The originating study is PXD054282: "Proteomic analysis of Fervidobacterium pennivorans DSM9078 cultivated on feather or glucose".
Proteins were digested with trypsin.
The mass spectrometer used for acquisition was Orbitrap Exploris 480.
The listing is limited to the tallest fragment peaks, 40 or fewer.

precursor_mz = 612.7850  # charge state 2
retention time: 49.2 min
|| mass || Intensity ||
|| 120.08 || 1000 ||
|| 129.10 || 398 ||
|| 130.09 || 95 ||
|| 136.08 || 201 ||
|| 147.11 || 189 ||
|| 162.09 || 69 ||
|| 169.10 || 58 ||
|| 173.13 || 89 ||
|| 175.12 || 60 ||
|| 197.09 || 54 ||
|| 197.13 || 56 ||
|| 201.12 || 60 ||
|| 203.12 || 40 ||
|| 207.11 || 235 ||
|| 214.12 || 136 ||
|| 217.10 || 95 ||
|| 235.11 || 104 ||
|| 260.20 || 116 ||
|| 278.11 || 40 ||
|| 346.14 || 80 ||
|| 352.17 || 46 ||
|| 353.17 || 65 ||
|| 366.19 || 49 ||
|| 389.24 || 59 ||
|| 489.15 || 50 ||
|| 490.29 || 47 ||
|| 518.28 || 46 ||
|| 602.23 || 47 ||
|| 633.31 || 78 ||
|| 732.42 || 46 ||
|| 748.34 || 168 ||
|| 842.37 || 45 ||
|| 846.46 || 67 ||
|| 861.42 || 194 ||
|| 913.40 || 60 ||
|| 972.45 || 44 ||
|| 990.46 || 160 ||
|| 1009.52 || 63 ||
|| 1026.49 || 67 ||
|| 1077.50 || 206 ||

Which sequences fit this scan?
FSELDDEELK - high

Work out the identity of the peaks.
120.08 (immonium F) | 129.10 (y1-H2O) | 130.09 (y1-NH3) | 147.11 (y1) | 207.11 (a2) | 235.11 (b2) | 260.20 (y2) | 346.14 (b3-H2O) | 389.24 (y3) | 489.15 (int(DDEE)) | 518.28 (y4) | 633.31 (y5) | 748.34 (y6) | 861.42 (y7) | 972.45 (y8-H2O) | 990.46 (y8) | 1077.50 (y9)

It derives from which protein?
Zn-dependent protease with chaperone function (Ferpe_1688, H9UE03), residues 203 to 212.

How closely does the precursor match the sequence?
The calculated m/z is 612.7852, so the error is -0.3 ppm.

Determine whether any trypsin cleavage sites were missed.
No missed sites.